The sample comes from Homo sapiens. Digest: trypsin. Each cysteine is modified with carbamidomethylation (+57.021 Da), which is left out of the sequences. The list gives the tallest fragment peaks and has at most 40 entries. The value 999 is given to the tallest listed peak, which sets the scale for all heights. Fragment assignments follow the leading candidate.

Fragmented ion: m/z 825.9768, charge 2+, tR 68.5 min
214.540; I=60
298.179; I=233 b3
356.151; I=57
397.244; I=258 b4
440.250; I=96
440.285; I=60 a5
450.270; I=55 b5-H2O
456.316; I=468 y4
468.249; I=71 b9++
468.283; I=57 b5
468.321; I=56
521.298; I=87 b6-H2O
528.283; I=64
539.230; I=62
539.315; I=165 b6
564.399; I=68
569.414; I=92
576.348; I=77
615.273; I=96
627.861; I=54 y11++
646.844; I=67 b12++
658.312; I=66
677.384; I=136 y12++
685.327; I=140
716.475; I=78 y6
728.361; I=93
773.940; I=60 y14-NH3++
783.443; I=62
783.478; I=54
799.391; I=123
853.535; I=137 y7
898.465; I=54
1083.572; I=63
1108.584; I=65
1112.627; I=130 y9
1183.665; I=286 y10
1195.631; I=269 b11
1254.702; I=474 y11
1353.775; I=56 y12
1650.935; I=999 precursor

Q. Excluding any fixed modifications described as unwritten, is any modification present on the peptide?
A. The answer is no.

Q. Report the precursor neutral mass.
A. Using (m/z − 1.00728) × 2, the mass is 1649.939 Da.

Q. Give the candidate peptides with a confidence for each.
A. SPLVAAMQHFLPVLK
Confidence: 99%